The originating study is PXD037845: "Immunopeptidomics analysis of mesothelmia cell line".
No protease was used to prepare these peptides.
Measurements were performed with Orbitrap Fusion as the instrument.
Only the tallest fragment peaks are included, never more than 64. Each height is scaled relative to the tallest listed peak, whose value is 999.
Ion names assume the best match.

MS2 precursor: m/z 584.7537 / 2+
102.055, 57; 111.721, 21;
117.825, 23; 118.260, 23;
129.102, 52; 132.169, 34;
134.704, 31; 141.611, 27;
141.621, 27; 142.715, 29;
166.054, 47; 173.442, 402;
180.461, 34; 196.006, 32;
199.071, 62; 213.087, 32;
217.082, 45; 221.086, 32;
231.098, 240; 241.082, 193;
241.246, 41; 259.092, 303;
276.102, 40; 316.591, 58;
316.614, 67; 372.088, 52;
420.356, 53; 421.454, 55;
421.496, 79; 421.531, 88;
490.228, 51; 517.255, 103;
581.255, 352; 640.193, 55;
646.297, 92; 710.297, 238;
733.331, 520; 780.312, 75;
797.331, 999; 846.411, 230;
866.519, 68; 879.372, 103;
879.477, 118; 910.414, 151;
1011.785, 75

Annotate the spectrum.
166.054 (y1 +M[Oxidation]); 581.255 (y4 +MRQ); 710.297 (y5 +E); 797.331 (y6 +S); 910.414 (y7 +I); 259.092 (b2 +EE); 276.102 (y2-H2O); 517.255 (y4-CH4SO); 646.297 (y5-CH4SO); 733.331 (y6-CH4SO); 846.411 (y7-CH4SO); 241.082 (b2-H2O); 102.055 (a1); 231.098 (a2); 199.071 (int. SE-H2O); 217.082 (int. SE)

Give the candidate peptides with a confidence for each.
EEISEMRQM[Oxidation] (prob. 95%)

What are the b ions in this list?
b2.

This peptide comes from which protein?
F-box only protein 38 (FBXO38, Q6PIJ6), residues 1152 to 1160.

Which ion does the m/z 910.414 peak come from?
The signal at m/z 910.414 is annotated y7: the last 7 residues (ISEMRQM), charge 1+.

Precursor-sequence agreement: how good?
A theoretical m/z of 584.7523 puts the error at +2.4 ppm.